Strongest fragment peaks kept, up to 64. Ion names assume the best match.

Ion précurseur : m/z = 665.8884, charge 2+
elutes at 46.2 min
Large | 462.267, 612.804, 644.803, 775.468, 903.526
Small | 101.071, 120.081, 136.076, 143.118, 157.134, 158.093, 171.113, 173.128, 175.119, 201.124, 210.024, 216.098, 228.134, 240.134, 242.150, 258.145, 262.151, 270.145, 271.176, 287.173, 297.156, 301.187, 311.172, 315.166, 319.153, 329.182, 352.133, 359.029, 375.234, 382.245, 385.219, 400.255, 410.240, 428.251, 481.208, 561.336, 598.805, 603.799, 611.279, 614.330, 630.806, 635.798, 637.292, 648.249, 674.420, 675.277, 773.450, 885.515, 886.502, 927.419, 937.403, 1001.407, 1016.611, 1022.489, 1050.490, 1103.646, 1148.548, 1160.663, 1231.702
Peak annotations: 101.071 Imm-Q, 143.118 a2, 158.093 y1-NH3, 171.113 b2, 173.128 internal SL-CO, 175.119 y1, 201.124 internal SL, 216.098 internal AGS, 228.134 b3, 240.134 internal GSL-H2O, 242.150 internal LQ, 258.145 internal GSL, 262.151 y2, 287.173 a4, 297.156 b4-H2O, 311.172 internal SLQ-H2O, 315.166 b4, 329.182 internal SLQ, 375.234 y3, 400.255 a5, 410.240 b5-H2O, 428.251 b5, 462.267 y4, 561.336 y5, 674.420 y6, 775.468 y7, 885.515 y8-H2O, 886.502 y8-NH3, 903.526 y8, 1016.611 y9, 1103.646 y10, 1160.663 y11, 1231.702 y12
Possible peptides: {"VAGSLQTLVSISR": "99%"}
Modified residues: none
Elemental formula: C57H103N17O19
Mass error: +0.5 ppm
Bond coverage: 12 of 12
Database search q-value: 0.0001
Order not shown by the fragments: none

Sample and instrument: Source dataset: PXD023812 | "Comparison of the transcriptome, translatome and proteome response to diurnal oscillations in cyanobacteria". Material from Synechocystis sp. PCC 6803 substr. GT-I was analysed. Sample details: strain: PCC 6803 substrain GT-I; material: cells; medium: BG-11; setting: turbidostat photobioreactor, artificial day-night light regime, 7% CO2. Digestion was done with trypsin. Instrument: Q Exactive HF; fragmentation: HCD.